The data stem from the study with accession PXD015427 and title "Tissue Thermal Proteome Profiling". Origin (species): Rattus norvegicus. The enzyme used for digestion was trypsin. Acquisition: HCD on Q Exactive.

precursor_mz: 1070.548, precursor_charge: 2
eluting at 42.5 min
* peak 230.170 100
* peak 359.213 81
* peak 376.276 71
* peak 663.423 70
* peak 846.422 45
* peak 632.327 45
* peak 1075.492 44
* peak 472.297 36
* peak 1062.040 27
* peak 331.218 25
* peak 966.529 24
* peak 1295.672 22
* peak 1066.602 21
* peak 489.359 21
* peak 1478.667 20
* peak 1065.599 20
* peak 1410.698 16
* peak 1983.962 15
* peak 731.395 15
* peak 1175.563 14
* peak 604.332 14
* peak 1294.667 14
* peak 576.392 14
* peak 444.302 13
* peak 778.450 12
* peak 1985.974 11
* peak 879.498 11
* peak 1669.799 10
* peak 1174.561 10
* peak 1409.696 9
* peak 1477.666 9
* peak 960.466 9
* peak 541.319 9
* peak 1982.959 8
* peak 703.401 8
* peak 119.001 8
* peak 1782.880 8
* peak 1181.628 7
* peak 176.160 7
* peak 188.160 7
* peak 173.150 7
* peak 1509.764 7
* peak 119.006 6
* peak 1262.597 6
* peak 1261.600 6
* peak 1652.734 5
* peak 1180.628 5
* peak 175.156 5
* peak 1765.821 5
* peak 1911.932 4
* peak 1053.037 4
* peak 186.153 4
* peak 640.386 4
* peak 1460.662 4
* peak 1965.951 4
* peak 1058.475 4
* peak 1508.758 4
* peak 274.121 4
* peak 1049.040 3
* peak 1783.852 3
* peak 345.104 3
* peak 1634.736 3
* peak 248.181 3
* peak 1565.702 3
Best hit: [TMT6plex]-ELC[Carbamidomethyl]VDNDVSTDSSLK[TMT6plex]
Posterior probability: 99%
Next best: none found
Mods: a TMT 6/10/11-plex tag on the N-terminus, carbamidomethylation on C3 and a TMT 6/10/11-plex tag on K15
Calculated mass: 2139.0771 Da
Matched intensity: 83%
Bond coverage: 14 of 14
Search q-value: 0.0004
Protein match: SR-related CTD-associated factor 11 (Scaf11, A0A8I6GKB6)
Location: 494-508
Species: Rattus norvegicus
Annotation: {"intact tag": 230.170, "b1": 359.213, "y1": 376.276, "y4": 663.423, "b5": 846.422, "b3": 632.327, "b7": 1075.492, "b2": 472.297, "precursor-NH3 2+": 1062.040, "a1": 331.218, "y7": 966.529, "y10 M+1": 1295.672, "y8 M+1": 1066.602, "y2": 489.359, "y8": 1065.599, "y11 M+1": 1410.698, "b4": 731.395, "b8 M+1": 1175.563, "a3": 604.332, "y10": 1294.667, "y3": 576.392, "a2": 444.302, "y5": 778.450, "y6": 879.498, "b8": 1174.561, "y11": 1409.696, "b11": 1477.666, "b6": 960.466, "a4": 703.401, "y12 M+1": 1509.764, "b9 M+1": 1262.597, "b9": 1261.600, "y9": 1180.628, "b7-NH3": 1058.475, "y12": 1508.758, "int(LC[Carbamidomethyl])": 274.121, "int(DND)": 345.104}